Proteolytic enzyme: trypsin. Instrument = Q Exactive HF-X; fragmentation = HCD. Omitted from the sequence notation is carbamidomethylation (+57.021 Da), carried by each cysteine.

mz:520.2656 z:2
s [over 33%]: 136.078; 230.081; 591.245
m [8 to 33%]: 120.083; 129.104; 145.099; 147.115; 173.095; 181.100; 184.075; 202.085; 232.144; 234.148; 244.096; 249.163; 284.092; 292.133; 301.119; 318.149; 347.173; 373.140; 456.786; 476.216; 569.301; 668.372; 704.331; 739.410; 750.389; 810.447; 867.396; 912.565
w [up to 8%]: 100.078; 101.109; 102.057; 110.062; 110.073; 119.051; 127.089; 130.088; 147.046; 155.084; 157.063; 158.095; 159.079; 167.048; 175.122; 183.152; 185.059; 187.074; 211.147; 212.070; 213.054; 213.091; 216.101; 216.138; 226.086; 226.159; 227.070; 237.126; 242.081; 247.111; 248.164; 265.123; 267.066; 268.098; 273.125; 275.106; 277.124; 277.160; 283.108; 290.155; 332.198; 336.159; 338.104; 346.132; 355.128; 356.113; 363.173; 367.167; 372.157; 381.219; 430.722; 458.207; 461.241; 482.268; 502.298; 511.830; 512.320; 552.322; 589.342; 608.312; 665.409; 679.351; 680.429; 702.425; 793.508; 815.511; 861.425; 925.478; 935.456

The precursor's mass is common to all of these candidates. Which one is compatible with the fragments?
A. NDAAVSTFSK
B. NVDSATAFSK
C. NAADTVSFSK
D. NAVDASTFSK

A fits best.

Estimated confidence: 99%
Marked peaks: 147.115 y(1), 234.148 y(2), 381.219 y(3), 482.268 y(4), 569.301 y(5), 668.372 y(6), 739.410 y(7), 810.447 y(8), 925.478 y(9), 230.081 b(2), 301.119 b(3), 372.157 b(4), 129.104 y(1)-H2O, 130.088 y(1)-NH3, 216.138 y(2)-H2O, 212.070 b(2)-H2O, 213.054 b(2)-NH3, 283.108 b(3)-H2O, 284.092 b(3)-NH3, 355.128 b(4)-NH3, 202.085 a(2), 273.125 a(3), 318.149 internal-STF-H2O, 336.159 internal-STF, 101.109 Imm-K, 120.083 Imm-F
Looks chimeric with: KPIINNITK (2+), giving 226.159 b(2), 248.164 y(2), 589.342 y(5), 702.425 y(6), 793.508 b(7), 815.511 y(7), 912.565 y(8)